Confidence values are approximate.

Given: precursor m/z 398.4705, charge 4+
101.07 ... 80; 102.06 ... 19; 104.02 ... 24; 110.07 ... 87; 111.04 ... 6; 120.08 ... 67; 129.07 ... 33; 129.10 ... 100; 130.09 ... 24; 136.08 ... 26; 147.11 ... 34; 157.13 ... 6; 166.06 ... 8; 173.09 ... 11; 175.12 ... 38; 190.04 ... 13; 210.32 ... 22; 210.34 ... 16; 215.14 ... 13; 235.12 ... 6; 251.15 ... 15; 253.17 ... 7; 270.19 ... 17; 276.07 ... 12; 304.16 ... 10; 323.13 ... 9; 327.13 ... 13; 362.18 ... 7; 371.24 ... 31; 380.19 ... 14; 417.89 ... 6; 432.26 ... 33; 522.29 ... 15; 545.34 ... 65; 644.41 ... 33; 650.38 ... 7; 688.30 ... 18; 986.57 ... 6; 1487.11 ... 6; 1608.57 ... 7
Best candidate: GAEIHPNDIVIKER, probability 0.99
Modified residues: none; Share of listed intensity explained: 48%; Cleavages seen: 8 of 13; Order taken from the database: G1-A2, E3-P6, N7-D8
Fragment matches:
imm(H)	110.07
a2	101.07
y4	545.34
y1	175.12
y5	644.41
b2	129.07
y3	432.26
imm(E)	102.06
internal IH	251.15
internal EIH	380.19
internal PND	327.13
y2	304.16
internal EIH-H2O	362.18
y6^3+	253.17
y8	986.57
internal HP	235.12

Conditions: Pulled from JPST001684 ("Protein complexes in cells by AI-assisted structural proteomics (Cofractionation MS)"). The sample was taken from Bacillus subtilis subsp. subtilis str. 168. Sample conditions: strain: 168. Proteins were digested with trypsin. The spectra were recorded on Q Exactive.